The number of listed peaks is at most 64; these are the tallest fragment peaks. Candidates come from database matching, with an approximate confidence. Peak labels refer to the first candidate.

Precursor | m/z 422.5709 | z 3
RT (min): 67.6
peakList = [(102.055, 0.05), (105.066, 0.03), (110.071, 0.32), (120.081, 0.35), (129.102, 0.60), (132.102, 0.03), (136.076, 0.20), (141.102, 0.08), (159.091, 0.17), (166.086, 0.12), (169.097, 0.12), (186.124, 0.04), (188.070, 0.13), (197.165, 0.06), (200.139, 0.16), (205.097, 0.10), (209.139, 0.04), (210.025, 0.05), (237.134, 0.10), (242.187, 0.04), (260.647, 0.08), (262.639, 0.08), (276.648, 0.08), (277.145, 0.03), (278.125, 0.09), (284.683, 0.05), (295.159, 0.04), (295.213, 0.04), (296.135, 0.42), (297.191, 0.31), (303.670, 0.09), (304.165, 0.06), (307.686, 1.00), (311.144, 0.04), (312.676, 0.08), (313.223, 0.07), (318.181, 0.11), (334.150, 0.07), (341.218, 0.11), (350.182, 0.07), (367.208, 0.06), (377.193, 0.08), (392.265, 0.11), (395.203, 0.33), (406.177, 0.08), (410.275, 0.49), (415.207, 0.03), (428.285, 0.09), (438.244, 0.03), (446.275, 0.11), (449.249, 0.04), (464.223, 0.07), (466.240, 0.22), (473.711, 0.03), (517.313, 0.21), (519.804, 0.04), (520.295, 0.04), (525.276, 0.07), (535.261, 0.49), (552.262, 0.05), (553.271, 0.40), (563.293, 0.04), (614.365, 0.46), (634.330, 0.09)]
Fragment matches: 110.071 is imm H | 141.102 is int. PA-CO | 159.091 is imm W | 169.097 is int. PA | 200.139 is int. AK | 205.097 is y1 | 209.139 is int. HV-CO | 237.134 is int. HV | 242.187 is int. KL | 278.125 is b3-H2O | 296.135 is b3 | 297.191 is int. PAK | 307.686 is y5++ | 313.223 is int. AKL | 318.181 is y2 | 367.208 is a4 | 377.193 is b4-H2O | 395.203 is b4 | 410.275 is int. PAKL | 438.244 is a5 | 446.275 is y3 | 466.240 is b5 | 517.313 is y4 | 525.276 is a6 | 535.261 is b6-H2O | 553.271 is b6 | 614.365 is y5 | 634.330 is b7-H2O
Putative peptide: SAHVASVPAKLW, 0.99
Modified residues: none; Theoretical neutral mass: 1264.6928 Da; Precursor mass error: -1.5 ppm; Intensity explained: 66%; Backbone bonds with an ion: 9 of 11; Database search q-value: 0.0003; Measured neutral mass: 1264.691 Da; Residues whose order the peaks leave open: S1-H3

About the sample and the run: The analysed material came from Homo sapiens. Conditions of this sample: material: prefrontal cortex, sarkosyl-insoluble filament extract; clinical group: FTLD-TDP type C; extract: sarkosyl-insoluble, chymotrypsin digest; fraction: 1. enzyme=chymotrypsin. The instrument in this experiment was Q Exactive Plus; ions were fragmented by HCD.